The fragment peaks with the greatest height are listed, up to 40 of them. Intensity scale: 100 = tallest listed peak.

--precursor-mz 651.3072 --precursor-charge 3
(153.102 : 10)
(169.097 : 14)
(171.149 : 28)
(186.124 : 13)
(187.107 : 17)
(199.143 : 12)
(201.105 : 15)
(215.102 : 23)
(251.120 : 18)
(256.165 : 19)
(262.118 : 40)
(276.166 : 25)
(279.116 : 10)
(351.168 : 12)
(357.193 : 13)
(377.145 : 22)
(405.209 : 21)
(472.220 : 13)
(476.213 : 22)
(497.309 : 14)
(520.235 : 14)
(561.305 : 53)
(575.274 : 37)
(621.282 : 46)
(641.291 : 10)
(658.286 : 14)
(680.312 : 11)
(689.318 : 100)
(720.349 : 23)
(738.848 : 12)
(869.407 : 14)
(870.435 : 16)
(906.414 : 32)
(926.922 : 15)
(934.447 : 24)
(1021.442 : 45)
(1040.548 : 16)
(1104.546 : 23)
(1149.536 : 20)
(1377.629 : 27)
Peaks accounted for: 187.107: a2 | 215.102: b2 | 262.118: int. FN | 276.166: y2 | 357.193: int. PMK | 377.145: int. DFN | 405.209: y3 | 472.220: int. PMKD | 476.213: b4 | 520.235: y4 | 621.282: y5 | 658.286: int. PMKDGE | 680.312: y12-H2O(2+) | 689.318: y12(2+) | 720.349: y6 | 738.848: y13(2+) | 869.407: y15(2+) | 906.414: y8 | 926.922: y16(2+) | 1021.442: y9 | 1149.536: y10 | 1377.629: y12
Best candidate: VDFNVPMKDGEVTDETR
Match confidence: 99%
Calculated monoisotopic mass: 1950.8993 Da
Share of listed intensity explained: 62%
Bonds covered: 12 of 16
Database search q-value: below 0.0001
Protein match: Phosphoglycerate kinase (pgk, A0ABM5M189)
Organism: Bacillus atrophaeus
Order not fixed by the main ion series: F3-N4, P6-M7, G10-E11, T16-R17
Further peaks fit a co-eluting peptide: VVGLC(cam)NVPIGM(ox)K (2+, m/z 651.85): 199.143: b2 | 256.165: b3 | 351.168: y3 | 561.305: y5 | 934.447: y8 | 1104.546: y10

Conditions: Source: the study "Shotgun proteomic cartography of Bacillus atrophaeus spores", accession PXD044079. The sample analysed here came from Bacillus atrophaeus ATCC 9372. Experimental condition: strain: ATCC 9372; material: spores; extract: SDS-PAGE single band, trypsin digest. Proteins were proteolysed with trypsin. The mass spectrometer was Q Exactive HF.